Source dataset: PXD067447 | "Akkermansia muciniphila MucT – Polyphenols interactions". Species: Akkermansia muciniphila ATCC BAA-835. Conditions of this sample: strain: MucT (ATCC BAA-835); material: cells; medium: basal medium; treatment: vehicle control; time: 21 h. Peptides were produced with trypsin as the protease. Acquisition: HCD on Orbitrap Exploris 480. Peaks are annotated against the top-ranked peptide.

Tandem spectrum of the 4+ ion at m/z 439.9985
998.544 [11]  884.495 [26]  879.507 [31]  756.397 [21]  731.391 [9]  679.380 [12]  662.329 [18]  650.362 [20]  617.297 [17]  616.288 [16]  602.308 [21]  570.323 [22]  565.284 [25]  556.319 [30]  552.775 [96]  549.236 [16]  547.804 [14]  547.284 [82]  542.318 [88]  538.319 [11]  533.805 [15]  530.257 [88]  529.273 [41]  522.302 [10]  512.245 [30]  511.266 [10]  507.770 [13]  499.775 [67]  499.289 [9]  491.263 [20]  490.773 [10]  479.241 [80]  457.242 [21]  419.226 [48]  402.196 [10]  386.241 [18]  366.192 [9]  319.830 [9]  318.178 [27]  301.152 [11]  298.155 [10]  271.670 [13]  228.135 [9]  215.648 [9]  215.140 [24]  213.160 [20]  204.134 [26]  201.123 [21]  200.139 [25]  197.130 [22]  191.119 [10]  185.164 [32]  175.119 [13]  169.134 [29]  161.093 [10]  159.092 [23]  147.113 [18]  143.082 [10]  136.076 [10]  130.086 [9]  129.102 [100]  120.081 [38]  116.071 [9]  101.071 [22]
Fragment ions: y(1)-H2O+ = 129.102; y(5)-NH3+ = 530.257; y(5)+ = 547.284; b(8)++ = 499.775; y(4)+ = 419.226; y(5)-H2O+ = 529.273; b(9)++ = 556.319; y(3)+ = 318.178; b(7)+ = 884.495; y(2)+ = 204.134; b(2)+ = 200.139; imm W = 159.092; b(5)+ = 570.323; imm Q = 101.071; b(4)+ = 457.242; b(6)+ = 756.397; b(8)-NH3++ = 491.263; y(1)+ = 147.113; b(9)-NH3++ = 547.804; y(3)-NH3+ = 301.152; b(8)+ = 998.544; b(8)-H2O++ = 490.773; y(4)-NH3+ = 402.196; y(1)-NH3+ = 130.086; KQEI internal = 499.289
Proposed sequence: AKQEIWKNIVQTNGK
Confidence: 0.99
Elemental formula: C78H129N23O23
Matched intensity: 48%
Species: Akkermansia muciniphila
Neutral mass: 1755.965 Da
Residues the ladder does not order: A1-K2, Q3-E4